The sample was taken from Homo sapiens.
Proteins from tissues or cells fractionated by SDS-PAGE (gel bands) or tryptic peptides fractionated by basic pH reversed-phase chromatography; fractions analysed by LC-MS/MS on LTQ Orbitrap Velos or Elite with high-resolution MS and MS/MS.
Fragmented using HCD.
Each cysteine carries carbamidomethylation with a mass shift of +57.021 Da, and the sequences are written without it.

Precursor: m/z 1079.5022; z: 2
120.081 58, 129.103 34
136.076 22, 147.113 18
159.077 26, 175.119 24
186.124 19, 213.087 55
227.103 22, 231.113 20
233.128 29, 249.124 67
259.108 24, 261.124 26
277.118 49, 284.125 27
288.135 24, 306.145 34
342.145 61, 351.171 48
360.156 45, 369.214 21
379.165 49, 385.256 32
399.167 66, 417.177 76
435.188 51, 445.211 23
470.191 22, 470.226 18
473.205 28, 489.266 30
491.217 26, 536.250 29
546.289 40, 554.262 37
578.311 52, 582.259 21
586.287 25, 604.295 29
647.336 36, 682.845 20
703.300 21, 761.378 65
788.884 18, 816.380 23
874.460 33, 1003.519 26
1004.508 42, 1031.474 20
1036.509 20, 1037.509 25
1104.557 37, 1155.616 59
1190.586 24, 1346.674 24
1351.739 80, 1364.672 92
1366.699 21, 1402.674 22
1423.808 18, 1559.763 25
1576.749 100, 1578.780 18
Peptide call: EFTGFPDPYTELNTGKGEGV (firm, 99%)
Formula: C97H140N22O34
Monoisotopic mass: 2156.9902 Da
Source protein: Dysferlin (DYSF, O75923)
Precursor neutral mass: 2156.990 Da
Explained peaks: y(5) at 489.266, y(6) at 546.289, y(7) at 647.336, y(8) at 761.378, y(9) at 874.460, y(10) at 1003.519, y(11) at 1104.557, y(13) at 1364.672, y(13)^2 at 682.845, y(15) at 1576.749, y(15)^2 at 788.884, b(2) at 277.118, b(4) at 435.188, b(5) at 582.259, y(13)-18 at 1346.674, b(2)-18 at 259.108, b(3)-18 at 360.156, b(4)-18 at 417.177, a(2) at 249.124, a(5) at 554.262, int TG at 159.077, int GK at 186.124, int PD at 213.087, int PY-28 at 233.128, int PY at 261.124, int FTG-18 at 288.135, int FTG at 306.145, int PDPY at 473.205, int PYTE at 491.217, int PYTEL at 604.295, imm(F) at 120.081, imm(Y) at 136.076